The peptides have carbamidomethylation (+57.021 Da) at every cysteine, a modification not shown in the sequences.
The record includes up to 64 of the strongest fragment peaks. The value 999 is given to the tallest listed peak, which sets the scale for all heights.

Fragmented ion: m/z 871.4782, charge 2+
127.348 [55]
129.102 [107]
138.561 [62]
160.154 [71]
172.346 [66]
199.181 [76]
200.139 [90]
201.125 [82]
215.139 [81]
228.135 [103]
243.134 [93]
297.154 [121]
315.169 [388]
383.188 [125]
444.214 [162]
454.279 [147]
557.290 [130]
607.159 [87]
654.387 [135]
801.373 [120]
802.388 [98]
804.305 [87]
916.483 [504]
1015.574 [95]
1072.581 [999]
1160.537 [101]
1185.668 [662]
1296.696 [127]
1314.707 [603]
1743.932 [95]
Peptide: ISNLELGVFDSLHGLK, 99%
Theoretical neutral mass: 1740.9410 Da
Error: +0.5 ppm
Share of listed intensity explained: 82%
Precursor neutral mass: 1740.942 Da
Stretches of unproven order: I1-S2, F9-D10, S11-L12, H13-K16
Peak assignments: y1-H2O at 129.102; int. NL-CO at 200.139; b2 at 201.125; int. LE-CO at 215.139; int. NL at 228.135; int. LE at 243.134; b3-H2O at 297.154; b3 at 315.169; int. SNLE at 444.214; y4 at 454.279; b5 at 557.290; y6 at 654.387; y8 at 916.483; y9 at 1015.574; y10 at 1072.581; y11 at 1185.668; y12-H2O at 1296.696; y12 at 1314.707

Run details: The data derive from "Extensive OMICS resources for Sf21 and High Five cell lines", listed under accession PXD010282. Species in the dataset: Spodoptera frugiperda and Trichoplusia ni. Sample conditions: strain: High Five; material: cells; extract: tryptic peptides, high pH reversed-phase prefractionated; method: MaxQuant Andromeda peak list, HCD FTMS. Enzymatic digestion was performed using trypsin. Where isotope peaks gave a fragment's charge, it was converted to its singly charged m/z.